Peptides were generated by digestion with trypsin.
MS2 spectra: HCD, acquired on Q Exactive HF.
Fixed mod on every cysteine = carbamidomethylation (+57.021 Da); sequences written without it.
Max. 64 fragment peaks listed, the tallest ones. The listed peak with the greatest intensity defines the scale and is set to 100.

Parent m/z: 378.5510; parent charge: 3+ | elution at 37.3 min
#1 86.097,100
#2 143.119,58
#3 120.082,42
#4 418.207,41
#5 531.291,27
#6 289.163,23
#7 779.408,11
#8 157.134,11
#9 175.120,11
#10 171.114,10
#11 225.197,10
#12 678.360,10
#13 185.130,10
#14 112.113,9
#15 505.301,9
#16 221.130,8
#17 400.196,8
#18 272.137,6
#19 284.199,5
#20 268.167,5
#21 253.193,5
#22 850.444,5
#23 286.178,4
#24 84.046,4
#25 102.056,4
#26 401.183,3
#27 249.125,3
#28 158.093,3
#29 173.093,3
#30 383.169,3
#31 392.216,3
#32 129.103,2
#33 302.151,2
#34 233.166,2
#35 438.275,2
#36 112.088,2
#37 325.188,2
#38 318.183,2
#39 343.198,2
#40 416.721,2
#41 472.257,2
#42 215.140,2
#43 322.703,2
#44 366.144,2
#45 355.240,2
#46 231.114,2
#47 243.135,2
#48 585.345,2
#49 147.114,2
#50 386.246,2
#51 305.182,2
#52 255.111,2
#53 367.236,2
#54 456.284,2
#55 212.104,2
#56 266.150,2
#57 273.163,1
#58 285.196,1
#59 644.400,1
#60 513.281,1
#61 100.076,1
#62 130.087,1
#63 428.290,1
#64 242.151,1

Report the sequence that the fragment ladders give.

The precursor at m/z 378.5510 with charge 3+ has a neutral mass of 1132.631 Da.

y-ion ladder, read starting at the C-terminus, from H2O plus a proton (19.018):
y1 175.120: +156.102 = R
y2 289.163: +114.043 = N
y3 418.207: +129.044 = E
y4 531.291: +113.084 = L/I
y5 678.360: +147.069 = F
y6 779.408: +101.048 = T
y7 850.444: +71.036 = A
What is left from the last y ion to MH+: 283.19 = an unresolved gap

b ladder from the N-terminus, baseline proton = 1.007:
b2 171.114: +170.107 = a gap, perhaps A + V, or G + L/I
b3 284.199: +113.085 = L/I
b4 355.240: +71.041 = A
b5 456.284: +101.044 = T

These steps get as far as {170.107}LATFLENR, leaving the gaps open. Any L could be I.

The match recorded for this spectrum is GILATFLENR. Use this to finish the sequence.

170.107: GI, 170.106 by calculation
Peptide mass: 1132.624 Da (calculated).

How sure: very high
Peak labels: imm(E-H2O) 84.046 | imm(L/I) 86.097 | imm(E) 102.056 | imm(R-NH3) 112.088 | imm(F) 120.082 | a2+ 143.119 | LA-CO internal 157.134 | y1-NH3+ 158.093 | b2+ 171.114 | AT internal 173.093 | y1+ 175.120 | LA internal 185.130 | LE-CO internal 215.140 | TF-CO internal 221.130 | TF-H2O internal 231.114 | LE internal 243.135 | TF internal 249.125 | y4++ 266.150 | LAT-H2O internal 268.167 | y2-NH3+ 272.137 | b3+ 284.199 | LAT internal 286.178 | y2+ 289.163 | b4+ 355.240 | y3-H2O+ 400.196 | y3-NH3+ 401.183 | y7-H2O++ 416.721 | y3+ 418.207 | a5+ 428.290 | b5-H2O+ 438.275 | b5+ 456.284 | y4-H2O+ 513.281 | y4+ 531.291 | b6-H2O+ 585.345 | y5+ 678.360 | y6+ 779.408 | y7+ 850.444